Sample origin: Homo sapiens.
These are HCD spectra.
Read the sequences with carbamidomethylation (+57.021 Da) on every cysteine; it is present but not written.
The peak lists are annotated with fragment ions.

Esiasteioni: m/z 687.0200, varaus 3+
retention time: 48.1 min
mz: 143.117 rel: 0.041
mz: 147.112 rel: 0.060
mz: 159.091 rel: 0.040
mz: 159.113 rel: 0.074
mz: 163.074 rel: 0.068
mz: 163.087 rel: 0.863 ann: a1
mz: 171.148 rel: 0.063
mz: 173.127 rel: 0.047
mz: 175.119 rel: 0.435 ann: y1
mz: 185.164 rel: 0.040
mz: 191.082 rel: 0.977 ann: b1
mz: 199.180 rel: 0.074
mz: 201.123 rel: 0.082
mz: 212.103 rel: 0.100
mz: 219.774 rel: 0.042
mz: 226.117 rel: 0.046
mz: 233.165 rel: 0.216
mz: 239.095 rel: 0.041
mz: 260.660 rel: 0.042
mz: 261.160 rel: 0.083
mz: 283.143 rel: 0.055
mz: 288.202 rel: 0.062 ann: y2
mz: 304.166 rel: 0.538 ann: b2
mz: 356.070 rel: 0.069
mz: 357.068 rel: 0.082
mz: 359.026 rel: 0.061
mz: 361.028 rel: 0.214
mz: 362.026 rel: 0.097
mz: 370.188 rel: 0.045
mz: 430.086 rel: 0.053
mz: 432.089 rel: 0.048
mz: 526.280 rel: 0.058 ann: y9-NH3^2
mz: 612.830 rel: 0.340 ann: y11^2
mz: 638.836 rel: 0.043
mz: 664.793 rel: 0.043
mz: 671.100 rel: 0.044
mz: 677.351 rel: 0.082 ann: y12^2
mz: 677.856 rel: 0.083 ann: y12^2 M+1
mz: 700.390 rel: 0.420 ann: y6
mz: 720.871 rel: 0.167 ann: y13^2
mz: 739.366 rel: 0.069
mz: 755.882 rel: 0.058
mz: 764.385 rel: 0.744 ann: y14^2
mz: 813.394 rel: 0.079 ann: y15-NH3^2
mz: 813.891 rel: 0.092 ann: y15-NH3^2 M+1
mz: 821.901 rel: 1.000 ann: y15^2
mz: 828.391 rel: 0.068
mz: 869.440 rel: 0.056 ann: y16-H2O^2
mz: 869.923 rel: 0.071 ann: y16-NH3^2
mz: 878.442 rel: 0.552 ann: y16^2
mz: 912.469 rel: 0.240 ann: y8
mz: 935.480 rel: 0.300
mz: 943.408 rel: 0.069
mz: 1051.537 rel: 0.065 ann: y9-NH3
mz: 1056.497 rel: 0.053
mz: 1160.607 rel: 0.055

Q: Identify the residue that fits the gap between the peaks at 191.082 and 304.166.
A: They sit 113.084 apart, and that matches leucine or isoleucine (L/I) (residue mass 113.084).

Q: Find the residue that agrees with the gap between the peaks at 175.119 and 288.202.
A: The gap amounts to 113.083; the matching residue is leucine or isoleucine (L/I) at residue mass 113.084.

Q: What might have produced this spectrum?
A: [Carbamyl]-FLIDSSEGVRPDGFAHIR, 0.99

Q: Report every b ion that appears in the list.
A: b1 and b2.